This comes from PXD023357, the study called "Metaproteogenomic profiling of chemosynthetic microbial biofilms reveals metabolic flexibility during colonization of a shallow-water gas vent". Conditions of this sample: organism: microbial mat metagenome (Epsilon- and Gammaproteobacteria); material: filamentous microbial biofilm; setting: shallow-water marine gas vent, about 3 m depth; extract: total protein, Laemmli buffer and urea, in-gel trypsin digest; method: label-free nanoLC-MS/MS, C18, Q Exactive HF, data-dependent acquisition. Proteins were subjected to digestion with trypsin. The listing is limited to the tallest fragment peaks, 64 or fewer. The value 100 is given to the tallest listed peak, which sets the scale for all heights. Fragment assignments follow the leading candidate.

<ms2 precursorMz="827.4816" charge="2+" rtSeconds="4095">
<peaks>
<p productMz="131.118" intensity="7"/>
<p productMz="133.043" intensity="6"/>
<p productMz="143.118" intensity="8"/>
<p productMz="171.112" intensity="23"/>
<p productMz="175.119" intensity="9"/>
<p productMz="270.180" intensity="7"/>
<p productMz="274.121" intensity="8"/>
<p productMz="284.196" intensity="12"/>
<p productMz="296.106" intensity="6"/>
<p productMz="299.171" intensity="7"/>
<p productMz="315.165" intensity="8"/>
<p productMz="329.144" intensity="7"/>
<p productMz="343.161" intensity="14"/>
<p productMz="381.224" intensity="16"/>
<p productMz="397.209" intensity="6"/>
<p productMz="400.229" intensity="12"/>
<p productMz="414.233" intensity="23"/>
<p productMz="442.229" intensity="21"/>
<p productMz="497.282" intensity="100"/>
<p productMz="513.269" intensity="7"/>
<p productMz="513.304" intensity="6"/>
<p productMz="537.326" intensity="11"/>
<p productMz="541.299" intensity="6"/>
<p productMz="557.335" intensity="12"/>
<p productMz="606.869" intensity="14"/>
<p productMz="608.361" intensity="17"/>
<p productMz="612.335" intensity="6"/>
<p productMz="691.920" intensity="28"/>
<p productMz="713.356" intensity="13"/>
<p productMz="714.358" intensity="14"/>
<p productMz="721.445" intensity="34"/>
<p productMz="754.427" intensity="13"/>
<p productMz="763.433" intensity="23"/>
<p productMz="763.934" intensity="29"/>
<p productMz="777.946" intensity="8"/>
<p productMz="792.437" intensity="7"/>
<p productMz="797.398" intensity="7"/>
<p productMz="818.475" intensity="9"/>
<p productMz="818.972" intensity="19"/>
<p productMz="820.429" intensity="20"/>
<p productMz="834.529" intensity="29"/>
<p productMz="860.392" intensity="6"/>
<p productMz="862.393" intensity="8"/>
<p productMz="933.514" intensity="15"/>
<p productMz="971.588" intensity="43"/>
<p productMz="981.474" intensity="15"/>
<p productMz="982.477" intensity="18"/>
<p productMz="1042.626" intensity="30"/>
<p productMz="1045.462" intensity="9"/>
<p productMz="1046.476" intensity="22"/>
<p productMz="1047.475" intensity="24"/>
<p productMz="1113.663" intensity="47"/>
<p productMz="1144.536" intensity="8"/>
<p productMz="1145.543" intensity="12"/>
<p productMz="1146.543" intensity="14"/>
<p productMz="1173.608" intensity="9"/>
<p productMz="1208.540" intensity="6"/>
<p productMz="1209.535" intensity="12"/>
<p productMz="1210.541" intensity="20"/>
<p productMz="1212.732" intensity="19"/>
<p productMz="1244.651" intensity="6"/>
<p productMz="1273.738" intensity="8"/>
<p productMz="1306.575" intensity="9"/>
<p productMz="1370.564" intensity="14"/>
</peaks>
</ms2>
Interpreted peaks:
381.224 y3
537.326 y4
608.361 y5
721.445 y6
834.529 y7
971.588 y8
1042.626 y9
1113.663 y10
557.335 y10^2+
1212.732 y11
606.869 y11^2+
691.920 y13^2+
777.946 y15^2+
329.144 b4
442.229 b5
541.299 b6
612.335 b7
820.429 b9
933.514 b10
1273.738 b13
754.427 b15^2+
513.304 y9-NH3^2+
414.233 a5
792.437 a9
818.475 prec-H2O^2+
818.972 prec-NH3^2+
270.180 int GLV
343.161 int GDGL
Leading candidate: VGDGLVAAHIIARPHK (very high)
Modified residues: none
Chemical formula: C74H124N24O19
Calculated mass: 1652.9475 Da
Bonds covered: 13 of 15
Precursor neutral mass: 1652.949 Da
Probable second peptide in the scan: VALC[+57.0215]YGQM[+15.9949]SEPPGAR/2 at m/z 826.38, with b2 171.112, y1 175.119, b3 284.196, y4 400.229, y5 497.282, y7 713.356, y8 860.392, y11 1208.540